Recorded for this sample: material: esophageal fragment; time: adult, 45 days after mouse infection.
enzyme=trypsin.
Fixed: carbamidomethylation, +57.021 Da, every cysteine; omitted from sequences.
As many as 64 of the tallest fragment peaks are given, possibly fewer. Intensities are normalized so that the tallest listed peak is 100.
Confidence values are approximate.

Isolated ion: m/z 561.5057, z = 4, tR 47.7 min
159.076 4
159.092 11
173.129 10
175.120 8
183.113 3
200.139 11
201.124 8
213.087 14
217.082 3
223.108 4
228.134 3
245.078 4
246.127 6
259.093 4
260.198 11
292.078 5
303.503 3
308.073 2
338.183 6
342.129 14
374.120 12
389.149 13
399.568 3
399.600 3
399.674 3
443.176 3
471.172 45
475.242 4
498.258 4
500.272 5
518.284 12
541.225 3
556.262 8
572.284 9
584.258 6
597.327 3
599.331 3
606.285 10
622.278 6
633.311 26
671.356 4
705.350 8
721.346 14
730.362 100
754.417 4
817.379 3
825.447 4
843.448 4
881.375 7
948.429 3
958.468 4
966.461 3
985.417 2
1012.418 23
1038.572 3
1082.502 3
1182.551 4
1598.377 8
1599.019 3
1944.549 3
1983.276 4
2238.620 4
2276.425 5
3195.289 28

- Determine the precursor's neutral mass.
  With 1.00728 as the proton mass, (m/z − 1.00728) × 4 = 2241.994 Da.

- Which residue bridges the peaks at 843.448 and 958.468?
  A residue mass of 115.027, that of aspartate (D), matches the observed gap of 115.020.

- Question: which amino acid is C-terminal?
  Lysine, symbol K.

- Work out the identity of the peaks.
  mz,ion
260.198,y2
518.284,y4
633.311,y5
730.362,y6
843.448,y7
958.468,y8
201.124,b2
338.183,b3
475.242,b4
622.278,b5
721.346,b6
881.375,b7
1012.418,b8
500.272,y4-H2O
183.113,b2-H2O
817.379,b7-CH4SO
173.129,a2
213.087,int(PD)
217.082,int(DE-CO)
245.078,int(DE)
259.093,int(EE)
292.078,int(CM)
342.129,int(PDE)
374.120,int(DEE)
389.149,int(CLD)
471.172,int(PDEE)
584.258,int(PDEEI)

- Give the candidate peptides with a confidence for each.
  SIHHM[Oxidation]VCMCLDIPDEEIK
Probability correct: 95%

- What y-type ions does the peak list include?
  y2, y4, y5, y6, y7 and y8.

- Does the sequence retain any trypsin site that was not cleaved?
  Count: 0.

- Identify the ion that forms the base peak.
  The peak at m/z 730.362 is assigned to y6, which represents the last 6 residues (PDEEIK), charge 1+.